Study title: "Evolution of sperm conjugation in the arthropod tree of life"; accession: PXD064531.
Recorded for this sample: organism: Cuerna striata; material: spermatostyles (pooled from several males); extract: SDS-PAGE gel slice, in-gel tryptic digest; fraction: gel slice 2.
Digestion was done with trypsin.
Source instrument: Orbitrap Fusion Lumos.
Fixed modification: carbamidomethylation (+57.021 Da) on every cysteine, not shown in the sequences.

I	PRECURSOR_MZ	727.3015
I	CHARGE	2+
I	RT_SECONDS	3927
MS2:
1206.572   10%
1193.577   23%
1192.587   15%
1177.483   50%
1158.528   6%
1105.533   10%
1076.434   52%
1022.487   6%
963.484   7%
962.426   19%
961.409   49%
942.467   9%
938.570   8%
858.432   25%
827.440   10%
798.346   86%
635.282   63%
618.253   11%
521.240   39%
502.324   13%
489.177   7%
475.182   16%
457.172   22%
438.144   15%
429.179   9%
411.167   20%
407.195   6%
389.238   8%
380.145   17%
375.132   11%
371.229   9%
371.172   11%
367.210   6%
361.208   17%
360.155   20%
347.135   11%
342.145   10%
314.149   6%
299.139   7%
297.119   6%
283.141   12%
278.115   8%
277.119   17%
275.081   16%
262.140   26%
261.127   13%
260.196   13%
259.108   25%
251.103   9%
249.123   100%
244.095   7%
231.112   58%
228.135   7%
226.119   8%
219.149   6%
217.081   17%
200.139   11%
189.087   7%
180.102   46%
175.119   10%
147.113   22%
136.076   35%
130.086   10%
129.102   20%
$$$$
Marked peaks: 147.113 is y1, 262.140 is y2, 361.208 is y3, 521.240 is y4, 635.282 is y5, 798.346 is y6, 961.409 is y7, 1076.434 is y8, 1177.483 is y9, 277.119 is b2, 129.102 is y1-H2O, 130.086 is y1-NH3, 618.253 is y5-NH3, 259.108 is b2-H2O, 360.155 is b3-H2O, 475.182 is b4-H2O, 249.123 is a2, 189.087 is int(TD-CO), 217.081 is int(TD), 275.081 is int(NC), 278.115 is int(YN), 375.132 is int(CVD), 380.145 is int(TDY), 438.144 is int(YNC), 489.177 is int(NCVD), 136.076 is Imm-Y
Candidate: EFTDYYNCVDK (99%)
Monoisotopic mass: 1452.5867 Da
Intensity explained: 61%
Bond coverage: 9 of 10